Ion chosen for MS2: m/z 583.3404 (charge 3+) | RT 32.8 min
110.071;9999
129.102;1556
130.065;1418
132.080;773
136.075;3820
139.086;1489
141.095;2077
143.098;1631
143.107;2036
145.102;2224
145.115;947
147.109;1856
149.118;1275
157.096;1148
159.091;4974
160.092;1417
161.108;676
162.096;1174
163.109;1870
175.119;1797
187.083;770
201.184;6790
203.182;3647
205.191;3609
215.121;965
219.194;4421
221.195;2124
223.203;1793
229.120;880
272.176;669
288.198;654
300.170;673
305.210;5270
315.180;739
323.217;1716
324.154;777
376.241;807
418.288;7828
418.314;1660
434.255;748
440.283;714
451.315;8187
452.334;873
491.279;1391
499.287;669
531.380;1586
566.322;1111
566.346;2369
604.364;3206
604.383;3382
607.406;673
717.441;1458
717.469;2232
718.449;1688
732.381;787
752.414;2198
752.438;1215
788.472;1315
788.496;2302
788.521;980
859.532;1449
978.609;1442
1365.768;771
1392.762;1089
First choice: (itraq8)-IWLAAHWDK(itraq8)
Probability: 0.99
PTMs: an iTRAQ 8-plex tag on the N-terminus and an iTRAQ 8-plex tag on K9 | Chemical formula: C70[13C]14H126N20[15N]2O18 | Calculated monoisotopic mass: 1747.0031 Da | Mass error: -2.1 ppm | Explained intensity: 32% | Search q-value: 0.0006 | From protein: RAD21 cohesin complex component (RAD21, A0ABI7XR14) | Protein's organism: Felis catus | Observed mass: 1746.999 Da | Order not shown by the fragments: I1-W2
Peak annotations:
H immonium 110.07
y1 451.32
cleaved tag 305.21
W immonium 159.09
b2 604.38
y2 566.35
b4 788.50
b3 717.47
y3 752.41
b5 859.53

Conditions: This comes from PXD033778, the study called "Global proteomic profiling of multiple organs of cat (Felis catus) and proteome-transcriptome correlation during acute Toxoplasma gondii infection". Sample source (organism): Felis catus. Digestion protease: trypsin. Spectrometer: TripleTOF 5600.